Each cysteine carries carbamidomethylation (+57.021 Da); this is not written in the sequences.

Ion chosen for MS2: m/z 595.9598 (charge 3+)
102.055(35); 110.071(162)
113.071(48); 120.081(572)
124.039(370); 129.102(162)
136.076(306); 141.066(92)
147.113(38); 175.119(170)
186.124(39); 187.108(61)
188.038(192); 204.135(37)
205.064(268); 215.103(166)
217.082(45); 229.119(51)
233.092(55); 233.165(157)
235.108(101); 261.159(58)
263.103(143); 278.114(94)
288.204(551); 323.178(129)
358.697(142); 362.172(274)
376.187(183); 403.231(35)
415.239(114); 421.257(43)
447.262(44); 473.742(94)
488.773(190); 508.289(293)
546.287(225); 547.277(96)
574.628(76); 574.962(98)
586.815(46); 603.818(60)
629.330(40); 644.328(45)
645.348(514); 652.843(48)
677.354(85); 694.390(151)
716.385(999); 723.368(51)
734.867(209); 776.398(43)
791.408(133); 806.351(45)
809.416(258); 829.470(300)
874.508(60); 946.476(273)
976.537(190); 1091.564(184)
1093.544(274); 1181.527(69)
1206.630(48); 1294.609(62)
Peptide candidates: {"GM[+15.9949]IDFIFHDYKDLR": "99%"}
PTMs: oxidation on M2
Monoisotopic mass: 1784.8556 Da
Cleavages seen: 11 of 13
Measured neutral mass: 1784.858 Da
Assignments: 175.119 -> y1+ +R; 288.204 -> y2+ +L; 403.231 -> y3+ +D; 694.390 -> y5+ +YK; 809.416 -> y6+ +D; 946.476 -> y7+ +H; 473.742 -> y7++; 1093.544 -> y8+ +F; 547.277 -> y8++; 1206.630 -> y9+ +I; 603.818 -> y9++; 677.354 -> y10++ +F; 734.867 -> y11++ +D; 791.408 -> y12++ +I; 205.064 -> b2+ +GM[+15.9949]; 141.066 -> b2-CH4SO+; 629.330 -> b6-CH4SO+; 776.398 -> b7-CH4SO+; 574.628 -> precursor-CH4SO+++; 376.187 -> internal-IDF; 110.071 -> Imm-H; 120.081 -> Imm-F; 136.076 -> Imm-Y; 574.962 -> precursor-CH4SO+++ isotope

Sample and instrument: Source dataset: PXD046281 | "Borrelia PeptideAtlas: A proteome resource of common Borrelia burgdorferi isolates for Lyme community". The origin of the sample is Borreliella burgdorferi.